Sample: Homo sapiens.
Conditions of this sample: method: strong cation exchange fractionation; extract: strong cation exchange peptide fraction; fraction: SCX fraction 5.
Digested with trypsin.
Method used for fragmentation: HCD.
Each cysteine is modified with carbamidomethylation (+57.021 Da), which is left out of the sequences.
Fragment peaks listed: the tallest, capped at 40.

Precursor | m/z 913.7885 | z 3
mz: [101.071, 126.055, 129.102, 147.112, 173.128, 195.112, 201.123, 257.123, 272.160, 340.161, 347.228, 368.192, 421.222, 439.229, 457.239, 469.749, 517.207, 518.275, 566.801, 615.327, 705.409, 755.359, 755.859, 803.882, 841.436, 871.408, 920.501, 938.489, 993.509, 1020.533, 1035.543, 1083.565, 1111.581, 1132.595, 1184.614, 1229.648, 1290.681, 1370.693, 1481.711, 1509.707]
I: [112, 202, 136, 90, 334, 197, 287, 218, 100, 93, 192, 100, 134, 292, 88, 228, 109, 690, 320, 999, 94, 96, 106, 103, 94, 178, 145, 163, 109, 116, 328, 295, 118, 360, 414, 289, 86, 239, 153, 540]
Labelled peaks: 841.436 y(7), 421.222 y(7)^2, 938.489 y(8) +P, 469.749 y(8)^2, 1035.543 y(9) +P, 518.275 y(9)^2, 1132.595 y(10) +P, 566.801 y(10)^2, 1229.648 y(11) +P, 615.327 y(11)^2, 1111.581 y(20)^2, 517.207 b(4), 871.408 b(7) +PTR, 1509.707 b(13), 755.359 b(13)^2, 803.882 b(14)^2 +P, 1481.711 a(13), 195.112 int(PP), 257.123 int(QQ), 101.071 imm Q, 755.859 b(13)^2 iso1
Rank 1: MEQQPTRPPQTSQPPPPPPPMPFR isolated at M+1
Est. probability: 90%
Elemental formula: C122H188N34O34S2
Bonds covered: 7 of 23
Organism: Homo sapiens
Neutral mass: 2738.344 Da (M+1 peak)